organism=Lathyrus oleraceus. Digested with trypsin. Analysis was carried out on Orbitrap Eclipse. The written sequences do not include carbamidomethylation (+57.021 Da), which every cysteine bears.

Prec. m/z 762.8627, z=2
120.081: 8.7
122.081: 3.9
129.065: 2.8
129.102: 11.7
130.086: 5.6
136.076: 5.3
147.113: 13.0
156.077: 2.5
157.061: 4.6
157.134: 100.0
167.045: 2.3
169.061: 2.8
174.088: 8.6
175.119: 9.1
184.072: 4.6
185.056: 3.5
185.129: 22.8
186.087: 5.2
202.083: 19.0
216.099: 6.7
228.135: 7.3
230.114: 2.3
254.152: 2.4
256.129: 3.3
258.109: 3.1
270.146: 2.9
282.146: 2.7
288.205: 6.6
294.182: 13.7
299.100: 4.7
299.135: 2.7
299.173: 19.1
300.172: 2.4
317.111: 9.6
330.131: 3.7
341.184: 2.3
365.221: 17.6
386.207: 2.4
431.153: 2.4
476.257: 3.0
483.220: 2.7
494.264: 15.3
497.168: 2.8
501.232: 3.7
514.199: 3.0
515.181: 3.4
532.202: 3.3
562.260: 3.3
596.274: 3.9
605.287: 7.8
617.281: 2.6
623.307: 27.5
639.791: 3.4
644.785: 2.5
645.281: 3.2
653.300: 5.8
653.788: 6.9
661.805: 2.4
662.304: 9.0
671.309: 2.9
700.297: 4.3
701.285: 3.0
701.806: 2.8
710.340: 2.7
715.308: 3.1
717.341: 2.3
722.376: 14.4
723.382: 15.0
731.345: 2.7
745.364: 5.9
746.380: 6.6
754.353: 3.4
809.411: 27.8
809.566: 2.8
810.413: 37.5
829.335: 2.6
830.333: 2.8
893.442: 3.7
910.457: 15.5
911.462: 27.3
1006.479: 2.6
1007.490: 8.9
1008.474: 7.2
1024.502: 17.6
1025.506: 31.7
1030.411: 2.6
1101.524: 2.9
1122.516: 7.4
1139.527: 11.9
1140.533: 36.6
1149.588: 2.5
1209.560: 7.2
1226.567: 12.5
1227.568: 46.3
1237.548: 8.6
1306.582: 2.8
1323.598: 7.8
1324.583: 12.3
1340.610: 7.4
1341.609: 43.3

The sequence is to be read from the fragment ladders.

The neutral mass is 1523.711 Da for the 2+ precursor at m/z 762.8627.

y series, C-terminal end first, starting from the mass of water plus a proton (19.018):
y1 147.113: +128.095 = K
y2 294.182: +147.069 = F
y3 365.221: +71.039 = A
y4 494.264: +129.043 = E
y5 623.307: +129.043 = E
y6 722.376: +99.069 = V
y7 809.411: +87.035 = S
y8 910.457: +101.046 = T
y9 1024.502: +114.045 = N
y10 1139.527: +115.025 = D
y11 1226.567: +87.040 = S
y12 1340.610: +114.043 = N
Delta mass, final y ion to intact peptide (MH+): 184.11 = possibly A + L/I (order not shown)

b series, N-terminal end first, starting from the mass of a proton (1.007):
b2 185.129: +184.122 = possibly A + L/I (order not shown)
b3 299.173: +114.044 = N
b4 386.207: +87.034 = S
b5 501.232: +115.025 = D

Reading, N- to C-terminus: <gap 184.122>NSDNTSVEEAFK (unresolved stretches are given as masses).

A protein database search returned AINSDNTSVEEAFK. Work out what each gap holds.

AI accounts for the 184.122 gap (calc. 184.121).
Peptide mass: 1523.710 Da (calculated).

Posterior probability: 0.99
Fragment assignments: a2 = 157.13; y7 = 809.41; y5 = 623.31; b2 = 185.13; b3 = 299.17; int(NS) = 202.08; y3 = 365.22; y9 = 1024.50; y8 = 910.46; y4 = 494.26; y6 = 722.38; y2 = 294.18; y1 = 147.11; y11 = 1226.57; y10 = 1139.53; y1-H2O = 129.10; int(NSD) = 317.11; Imm-F = 120.08; int(NS-CO) = 174.09; y12 = 1340.61; int(IN) = 228.14; int(NT) = 216.10; y1-NH3 = 130.09; int(NSD-H2O) = 299.10; int(NS-H2O) = 184.07; int(EEA) = 330.13; b5 = 501.23; precursor-NH3^2+ = 754.35; y4-H2O = 476.26; b3-NH3 = 282.15; b5-H2O = 483.22; y9-H2O = 1006.48; y12-H2O^2+ = 661.81; b4 = 386.21; int(NSDN) = 431.15